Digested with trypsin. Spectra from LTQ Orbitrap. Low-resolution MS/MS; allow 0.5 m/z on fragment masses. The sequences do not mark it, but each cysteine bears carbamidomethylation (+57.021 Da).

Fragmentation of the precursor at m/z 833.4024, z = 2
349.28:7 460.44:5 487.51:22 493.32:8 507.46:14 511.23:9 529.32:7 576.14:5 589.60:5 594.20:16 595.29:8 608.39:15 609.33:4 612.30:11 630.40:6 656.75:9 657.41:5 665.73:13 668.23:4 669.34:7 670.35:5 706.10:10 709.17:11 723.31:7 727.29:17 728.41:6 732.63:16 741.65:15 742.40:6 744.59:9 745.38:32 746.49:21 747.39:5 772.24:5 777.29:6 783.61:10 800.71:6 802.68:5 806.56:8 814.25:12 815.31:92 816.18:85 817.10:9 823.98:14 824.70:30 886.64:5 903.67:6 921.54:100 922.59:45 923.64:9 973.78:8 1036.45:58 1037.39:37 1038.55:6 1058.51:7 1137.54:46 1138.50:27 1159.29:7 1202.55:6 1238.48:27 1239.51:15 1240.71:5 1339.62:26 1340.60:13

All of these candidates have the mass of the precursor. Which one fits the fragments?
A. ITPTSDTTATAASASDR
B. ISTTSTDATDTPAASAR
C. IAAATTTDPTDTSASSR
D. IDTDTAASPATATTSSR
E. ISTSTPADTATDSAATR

C, that is, IAAATTTDPTDTSASSR.

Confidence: firm, 99%
Fragment ions: 349.28 (y3), 507.46 (y5), 511.23 (b6-18), 529.32 (b6), 608.39 (y6), 609.33 (y6 isotope), 612.30 (b7-18), 630.40 (b7), 706.10 (y14^2), 723.31 (y7), 727.29 (b8-18), 728.41 (b8-18 isotope), 741.65 (y15^2), 745.38 (b8), 806.56 (y8-18), 824.70 (p-18^2), 921.54 (y9), 922.59 (y9 isotope), 1036.45 (y10), 1037.39 (y10 isotope), 1058.51 (b11), 1137.54 (y11), 1138.50 (y11 isotope), 1238.48 (y12), 1239.51 (y12 isotope), 1339.62 (y13), 1340.60 (y13 isotope)